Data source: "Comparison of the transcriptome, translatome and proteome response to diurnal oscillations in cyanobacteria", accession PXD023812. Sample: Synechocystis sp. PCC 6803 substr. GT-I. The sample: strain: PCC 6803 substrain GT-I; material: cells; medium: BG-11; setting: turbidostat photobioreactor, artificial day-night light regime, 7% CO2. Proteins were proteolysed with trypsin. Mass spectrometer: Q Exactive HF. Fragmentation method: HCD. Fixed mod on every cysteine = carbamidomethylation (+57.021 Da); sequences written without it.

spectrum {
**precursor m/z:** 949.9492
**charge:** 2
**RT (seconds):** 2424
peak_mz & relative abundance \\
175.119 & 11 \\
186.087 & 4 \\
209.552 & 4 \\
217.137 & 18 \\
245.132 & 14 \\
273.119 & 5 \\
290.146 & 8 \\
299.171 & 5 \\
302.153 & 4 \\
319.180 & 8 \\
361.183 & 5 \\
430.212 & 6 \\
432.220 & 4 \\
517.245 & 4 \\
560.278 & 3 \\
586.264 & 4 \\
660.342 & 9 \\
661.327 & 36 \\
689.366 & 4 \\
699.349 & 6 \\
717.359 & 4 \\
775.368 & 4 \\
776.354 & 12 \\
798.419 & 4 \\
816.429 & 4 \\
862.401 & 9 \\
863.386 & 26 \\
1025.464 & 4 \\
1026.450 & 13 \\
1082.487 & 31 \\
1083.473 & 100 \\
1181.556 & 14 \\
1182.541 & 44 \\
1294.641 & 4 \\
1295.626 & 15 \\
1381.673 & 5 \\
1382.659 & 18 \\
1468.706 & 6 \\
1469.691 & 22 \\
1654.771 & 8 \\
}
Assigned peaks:
| m/z | ion |
|---|---|
| 175.119 | y1 |
| 186.087 | int. GQ |
| 217.137 | a2 |
| 245.132 | b2 |
| 273.119 | y2-17 |
| 290.146 | y2 |
| 299.171 | int. LGQ |
| 302.153 | b3 |
| 361.183 | y3 |
| 430.212 | b4 |
| 432.220 | y4 |
| 517.245 | b5 |
| 560.278 | y5 |
| 586.264 | b6-18 |
| 661.327 | y6 |
| 689.366 | a7 |
| 699.349 | b7-18 |
| 717.359 | b7 |
| 776.354 | y7 |
| 798.419 | b8-18 |
| 816.429 | b8 |
| 863.386 | y8 |
| 1026.450 | y9 |
| 1083.473 | y10 |
| 1182.541 | y11 |
| 1295.626 | y12 |
| 1382.659 | y13 |
| 1469.691 | y14 |
| 1654.771 | y16 |
Proposed sequence: MLGQSSLVGYSN[Deamidated]TQAAN[Deamidated]R
Assignment confidence: 0.98
Molecular formula: C78H127N23O30S | Calculated mass: 1897.8840 Da | Error: -0.1 ppm | Matched intensity: 81% | Bond coverage: 16 of 17 | Protein: Phycobilisome 8.9 kDa linker polypeptide, phycocyanin-associated, rod (cpcD, P73202) | Observed mass: 1897.884 Da | Order not fixed by the main ion series: M1-L2